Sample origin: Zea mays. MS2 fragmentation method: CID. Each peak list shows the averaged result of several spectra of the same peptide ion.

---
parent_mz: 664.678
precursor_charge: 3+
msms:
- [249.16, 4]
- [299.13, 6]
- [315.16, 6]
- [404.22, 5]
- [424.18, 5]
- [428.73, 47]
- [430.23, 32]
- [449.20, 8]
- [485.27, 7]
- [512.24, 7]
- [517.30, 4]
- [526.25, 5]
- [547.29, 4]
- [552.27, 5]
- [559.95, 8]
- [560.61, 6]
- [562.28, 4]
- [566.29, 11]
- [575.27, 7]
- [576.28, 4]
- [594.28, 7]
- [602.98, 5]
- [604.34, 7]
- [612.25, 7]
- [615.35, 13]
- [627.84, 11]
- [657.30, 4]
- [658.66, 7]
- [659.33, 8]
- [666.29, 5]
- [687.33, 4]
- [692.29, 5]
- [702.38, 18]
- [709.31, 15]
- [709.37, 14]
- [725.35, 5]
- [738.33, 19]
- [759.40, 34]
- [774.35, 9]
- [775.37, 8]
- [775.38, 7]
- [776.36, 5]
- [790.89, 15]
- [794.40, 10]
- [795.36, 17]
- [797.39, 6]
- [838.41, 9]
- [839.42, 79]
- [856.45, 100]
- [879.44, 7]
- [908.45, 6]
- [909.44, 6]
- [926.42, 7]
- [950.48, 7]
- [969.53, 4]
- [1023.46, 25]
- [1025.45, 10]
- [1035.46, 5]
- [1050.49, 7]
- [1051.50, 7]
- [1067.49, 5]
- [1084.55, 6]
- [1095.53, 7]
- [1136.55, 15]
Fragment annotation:
y4	430.23
y6 +GK	615.35
y7 +S	702.38
y8 +G	759.40
y9 +P	856.45
y9^2+	428.73
y10 +L	969.53
y10^2+	485.27
y11 +D	1084.55
y13^2+ +GI	627.84
y14^2+ +Y	709.37
y15^2+ +Y	790.89
y16^2+ +P	839.42
y16^3+	559.95
b3 +ADK	315.16
b5 +PY	575.27
b6 +Y	738.33
b7 +G	795.36
b8 +I	908.45
b9 +D	1023.46
b9^2+	512.24
b10 +L	1136.55
b18^2+	909.44
b14-17^2+	709.31
parent-18^3+	658.66
int. PGSG	299.13
int. PYY	424.18
int. YGID	449.20
int. KPYY	552.27
int. PYYGI	594.28
b5 iso1	576.28
Call: ADKPYYGIDLPGSGKPTGR
Estimated probability: 99%
Bond coverage: 13 of 18
Order not shown by the fragments: A1-K3, G14-K15, P16-G18